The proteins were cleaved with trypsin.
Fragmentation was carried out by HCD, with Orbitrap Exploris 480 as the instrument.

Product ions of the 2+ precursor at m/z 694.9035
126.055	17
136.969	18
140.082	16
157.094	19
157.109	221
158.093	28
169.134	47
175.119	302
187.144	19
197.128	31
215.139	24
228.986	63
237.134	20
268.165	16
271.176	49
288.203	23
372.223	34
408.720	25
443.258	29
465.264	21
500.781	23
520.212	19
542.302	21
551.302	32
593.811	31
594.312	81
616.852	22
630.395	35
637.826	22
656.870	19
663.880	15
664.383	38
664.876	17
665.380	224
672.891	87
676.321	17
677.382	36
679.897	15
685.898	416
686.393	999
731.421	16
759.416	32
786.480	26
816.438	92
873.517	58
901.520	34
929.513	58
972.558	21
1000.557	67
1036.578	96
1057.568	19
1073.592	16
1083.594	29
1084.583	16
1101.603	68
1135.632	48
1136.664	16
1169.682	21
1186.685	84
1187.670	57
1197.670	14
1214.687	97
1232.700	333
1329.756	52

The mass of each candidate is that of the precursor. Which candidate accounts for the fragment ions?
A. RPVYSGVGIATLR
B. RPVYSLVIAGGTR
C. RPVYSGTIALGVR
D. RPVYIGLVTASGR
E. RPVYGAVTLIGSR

A; RPVYSGVGIATLR.

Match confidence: 99%
Ion assignments:
m/z 686.393: parent-NH3++
m/z 685.898: parent-H2O++
m/z 1232.700: y_12
m/z 175.119: y_1
m/z 157.109: y_1-H2O
m/z 1214.687: b_12
m/z 1036.578: y_10
m/z 816.438: b_8
m/z 1101.603: b_11
m/z 1000.557: b_10
m/z 929.513: b_9
m/z 873.517: y_9
m/z 271.176: y_2-NH3
m/z 1135.632: y_11
m/z 169.134: int. PV-CO
m/z 630.395: y_6
m/z 901.520: a_9
m/z 372.223: y_3-NH3
m/z 759.416: b_7
m/z 551.302: b_11++
m/z 197.128: int. PV
m/z 1083.594: b_11-H2O
m/z 443.258: y_4-NH3
m/z 158.093: y_1-NH3
m/z 786.480: y_8
m/z 408.720: b_8++
m/z 215.139: int. TL
m/z 288.203: y_2
m/z 500.781: b_10++
m/z 616.852: y_12++
m/z 972.558: a_10
m/z 465.264: b_9++
m/z 542.302: b_11-H2O++
m/z 237.134: b_2-NH3
m/z 187.144: int. TL-CO
m/z 731.421: a_7
m/z 1084.583: b_11-NH3
m/z 1197.670: b_12-NH3